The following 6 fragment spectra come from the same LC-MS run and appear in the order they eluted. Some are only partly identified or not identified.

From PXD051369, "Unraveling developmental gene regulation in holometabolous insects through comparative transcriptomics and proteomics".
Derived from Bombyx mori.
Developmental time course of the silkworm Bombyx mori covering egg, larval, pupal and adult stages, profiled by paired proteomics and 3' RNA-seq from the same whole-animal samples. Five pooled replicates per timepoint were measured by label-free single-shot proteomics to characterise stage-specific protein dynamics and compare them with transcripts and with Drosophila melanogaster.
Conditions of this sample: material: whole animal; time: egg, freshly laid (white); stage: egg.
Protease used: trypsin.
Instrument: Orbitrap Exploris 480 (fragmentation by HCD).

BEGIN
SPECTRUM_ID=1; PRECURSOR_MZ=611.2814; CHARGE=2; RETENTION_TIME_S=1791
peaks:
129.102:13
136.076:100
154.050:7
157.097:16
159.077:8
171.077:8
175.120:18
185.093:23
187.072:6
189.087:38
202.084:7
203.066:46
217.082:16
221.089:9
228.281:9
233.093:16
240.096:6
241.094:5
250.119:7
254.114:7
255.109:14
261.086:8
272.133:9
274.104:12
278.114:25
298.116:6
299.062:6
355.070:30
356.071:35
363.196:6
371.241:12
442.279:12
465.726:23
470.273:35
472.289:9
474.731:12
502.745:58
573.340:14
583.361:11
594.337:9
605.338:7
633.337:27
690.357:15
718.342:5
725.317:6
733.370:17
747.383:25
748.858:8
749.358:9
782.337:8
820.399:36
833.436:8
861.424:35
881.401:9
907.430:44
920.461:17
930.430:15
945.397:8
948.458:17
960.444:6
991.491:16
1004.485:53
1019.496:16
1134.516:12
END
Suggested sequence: SEPSSC(cam)TTPVR selected as M+1
Est. probability: 99%
Calculated monoisotopic mass: 1219.5503 Da
Assigned peaks:
m/z 502.75: y9^2
m/z 1004.49: y9
m/z 907.43: y8
m/z 189.09: a2
m/z 820.40: y7
m/z 175.12: y1
m/z 733.37: y6
m/z 217.08: b2
m/z 573.34: y5
m/z 371.24: y3
m/z 472.29: y4

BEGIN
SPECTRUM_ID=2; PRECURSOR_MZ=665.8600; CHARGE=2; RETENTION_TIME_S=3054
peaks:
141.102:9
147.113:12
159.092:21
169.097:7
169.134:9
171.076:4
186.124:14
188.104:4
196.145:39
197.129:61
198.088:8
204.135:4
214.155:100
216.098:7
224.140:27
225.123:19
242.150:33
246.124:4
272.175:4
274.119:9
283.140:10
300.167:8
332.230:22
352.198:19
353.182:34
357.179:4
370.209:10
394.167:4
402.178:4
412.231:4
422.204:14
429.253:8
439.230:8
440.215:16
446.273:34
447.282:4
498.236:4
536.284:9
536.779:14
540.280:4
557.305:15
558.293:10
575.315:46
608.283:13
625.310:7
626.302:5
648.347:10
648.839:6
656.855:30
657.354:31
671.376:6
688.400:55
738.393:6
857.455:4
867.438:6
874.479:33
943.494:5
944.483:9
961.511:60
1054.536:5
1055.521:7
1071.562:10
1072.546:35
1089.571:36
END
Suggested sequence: QIQSWIENK(cam)K
Est. probability: 65%
Other possibilities: QIQSWIENKK(cam) 5%; another sequence or form 30%
These differ only in where the modification sits.
Assigned peaks for the first candidate:
m/z 214.16: a2
m/z 961.51: y7
m/z 688.40: y5
m/z 575.32: y4
m/z 1089.57: y8
m/z 1072.55: y8-NH3
m/z 446.27: y3
m/z 353.18: b3-NH3
m/z 874.48: y6
m/z 242.15: b2
m/z 657.35: precursor-H2O^2 13C
m/z 656.86: precursor-H2O^2
m/z 224.14: b2-H2O
m/z 332.23: y2
m/z 159.09: imm. W
m/z 225.12: b2-NH3
m/z 352.20: b3-H2O
m/z 440.22: b4-NH3
m/z 557.31: y4-H2O
m/z 536.78: y8-NH3^2
m/z 147.11: y1
m/z 1071.56: y8-H2O
m/z 558.29: y4-NH3
m/z 370.21: b3
m/z 536.28: y8-H2O^2
m/z 944.48: y7-NH3
m/z 274.12: internal SW
m/z 439.23: b4-H2O
m/z 300.17: internal NK(cam)
m/z 198.09: internal QS-H2O
m/z 216.10: internal QS
m/z 625.31: b5-H2O
m/z 867.44: b7-H2O
m/z 671.38: y5-NH3
m/z 738.39: b6-H2O
m/z 943.49: y7-H2O
m/z 402.18: internal QSW
m/z 246.12: internal SW-CO
m/z 857.46: y6-NH3
m/z 188.10: internal QS-CO
m/z 357.18: internal IEN

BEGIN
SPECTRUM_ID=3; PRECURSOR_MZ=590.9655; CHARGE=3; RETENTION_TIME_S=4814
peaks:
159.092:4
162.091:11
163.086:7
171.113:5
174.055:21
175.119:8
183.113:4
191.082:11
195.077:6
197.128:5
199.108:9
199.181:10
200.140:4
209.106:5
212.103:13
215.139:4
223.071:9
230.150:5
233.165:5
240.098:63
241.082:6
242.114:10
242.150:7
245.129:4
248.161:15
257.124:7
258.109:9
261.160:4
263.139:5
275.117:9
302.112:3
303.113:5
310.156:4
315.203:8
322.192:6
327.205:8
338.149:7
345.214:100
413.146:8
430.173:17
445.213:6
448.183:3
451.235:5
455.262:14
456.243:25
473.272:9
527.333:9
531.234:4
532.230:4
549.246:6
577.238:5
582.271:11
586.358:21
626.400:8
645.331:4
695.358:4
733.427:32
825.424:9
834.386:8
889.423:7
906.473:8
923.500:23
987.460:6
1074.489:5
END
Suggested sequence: no peptide assigned

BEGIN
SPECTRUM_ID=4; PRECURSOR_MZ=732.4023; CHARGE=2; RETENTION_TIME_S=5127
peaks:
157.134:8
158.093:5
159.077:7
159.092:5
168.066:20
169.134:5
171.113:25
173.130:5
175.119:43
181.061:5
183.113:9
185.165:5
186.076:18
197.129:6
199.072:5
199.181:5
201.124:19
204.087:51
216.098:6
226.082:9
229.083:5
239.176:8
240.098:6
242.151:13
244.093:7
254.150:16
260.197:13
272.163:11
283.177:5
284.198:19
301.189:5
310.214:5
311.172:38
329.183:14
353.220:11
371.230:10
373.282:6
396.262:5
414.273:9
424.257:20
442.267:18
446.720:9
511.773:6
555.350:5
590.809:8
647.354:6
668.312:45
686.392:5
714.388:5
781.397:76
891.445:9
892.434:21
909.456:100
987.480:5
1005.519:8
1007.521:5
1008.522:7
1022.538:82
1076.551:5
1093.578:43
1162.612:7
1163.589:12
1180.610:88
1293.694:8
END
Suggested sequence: GLISALQLD(-h2o)TSAHR
Est. probability: 35%
Other possibilities: GLISALQLDTS(-h2o)AHR 25%; GLISALQLDT(-h2o)SAHR 25%
These differ only in where the modification sits.
Assigned peaks for the first candidate:
m/z 909.46: y8
m/z 1180.61: y11
m/z 1022.54: y9
m/z 781.40: y7
m/z 668.31: y6
m/z 1093.58: y10
m/z 175.12: y1
m/z 171.11: b2
m/z 892.43: y8-NH3
m/z 424.26: b5-H2O
m/z 201.12: internal IS
m/z 284.20: b3
m/z 442.27: b5
m/z 254.15: internal ISA-H2O
m/z 242.15: internal LQ
m/z 1163.59: y11-NH3
m/z 272.16: internal ISA
m/z 353.22: b4-H2O
m/z 371.23: b4
m/z 891.45: y8-H2O
m/z 414.27: a5
m/z 446.72: y8-NH3^2
m/z 183.11: internal IS-H2O
m/z 1293.69: y12
m/z 1005.52: y9-NH3
m/z 590.81: y11^2
m/z 159.08: internal SA
m/z 511.77: y9^2
m/z 647.35: y12^2
m/z 173.13: internal IS-CO
m/z 555.35: b6
m/z 1076.55: y10-NH3
m/z 158.09: y1-NH3
m/z 199.07: internal D(-h2o)T
m/z 181.06: internal D(-h2o)T-H2O

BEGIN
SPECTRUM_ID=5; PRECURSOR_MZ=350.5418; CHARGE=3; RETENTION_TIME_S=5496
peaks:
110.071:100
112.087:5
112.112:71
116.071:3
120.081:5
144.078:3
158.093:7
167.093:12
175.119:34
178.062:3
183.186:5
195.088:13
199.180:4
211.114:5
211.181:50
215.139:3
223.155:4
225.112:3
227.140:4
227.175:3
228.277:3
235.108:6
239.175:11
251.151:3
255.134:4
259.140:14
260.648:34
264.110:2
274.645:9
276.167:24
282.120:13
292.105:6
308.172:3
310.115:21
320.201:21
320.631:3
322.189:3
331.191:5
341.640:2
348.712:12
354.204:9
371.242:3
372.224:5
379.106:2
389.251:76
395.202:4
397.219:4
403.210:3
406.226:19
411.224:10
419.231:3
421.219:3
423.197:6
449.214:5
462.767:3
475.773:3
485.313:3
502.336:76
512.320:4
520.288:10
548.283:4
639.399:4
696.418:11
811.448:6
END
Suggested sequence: (+26)-VLDGHLLTR
Est. probability: 90%
Calculated monoisotopic mass: 1048.6029 Da
Assigned peaks:
m/z 110.07: imm. H
m/z 389.25: y3
m/z 502.34: y4
m/z 211.18: a2
m/z 175.12: y1
m/z 276.17: y2
m/z 320.20: y5^2
m/z 310.12: internal DGH
m/z 406.23: y7^2
m/z 259.14: y2-NH3
m/z 195.09: internal GH
m/z 167.09: internal GH-CO
m/z 348.71: y6^2
m/z 696.42: y6
m/z 239.18: b2
m/z 520.29: a5
m/z 411.22: b4
m/z 354.20: b3
m/z 274.65: b5^2
m/z 158.09: y1-NH3
m/z 811.45: y7
m/z 423.20: internal LDGH
m/z 331.19: b6^2
m/z 112.09: imm. R-NH3
m/z 372.22: y3-NH3
m/z 199.18: internal LL-CO
m/z 397.22: y7-H2O^2
m/z 548.28: b5
m/z 639.40: y5
m/z 223.16: internal HL-CO
m/z 308.17: internal GHL
m/z 251.15: internal HL
m/z 227.18: internal LL
m/z 215.14: internal LT
m/z 462.77: y8^2
m/z 371.24: y3-H2O
m/z 485.31: y4-NH3

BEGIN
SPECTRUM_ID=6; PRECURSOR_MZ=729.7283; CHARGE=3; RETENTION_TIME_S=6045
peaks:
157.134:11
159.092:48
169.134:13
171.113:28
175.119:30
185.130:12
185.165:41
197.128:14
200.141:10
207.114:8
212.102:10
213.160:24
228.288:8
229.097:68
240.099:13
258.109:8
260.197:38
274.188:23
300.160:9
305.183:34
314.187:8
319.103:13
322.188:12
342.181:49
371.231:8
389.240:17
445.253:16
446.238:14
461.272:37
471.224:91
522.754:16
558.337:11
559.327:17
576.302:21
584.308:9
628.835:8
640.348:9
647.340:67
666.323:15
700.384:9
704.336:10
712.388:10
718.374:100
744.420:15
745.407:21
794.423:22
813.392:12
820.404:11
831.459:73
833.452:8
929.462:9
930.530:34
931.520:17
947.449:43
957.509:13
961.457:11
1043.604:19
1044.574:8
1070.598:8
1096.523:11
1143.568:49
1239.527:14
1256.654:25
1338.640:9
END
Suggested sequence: AVEQEFKDPVLVLAADGVGTK selected as M+1
Est. probability: 99%
Calculated monoisotopic mass: 2185.1630 Da
Assigned peaks:
m/z 718.37: y8
m/z 831.46: y9
m/z 647.34: y7
m/z 1143.57: b10
m/z 947.45: b8
m/z 461.27: y5
m/z 305.18: y3
m/z 930.53: y10
m/z 171.11: b2
m/z 1256.65: b11
m/z 576.30: y6
m/z 1043.60: y11
m/z 522.75: b9^2
m/z 704.34: b6
m/z 300.16: b3
m/z 628.84: b11^2
m/z 258.11: internal AAD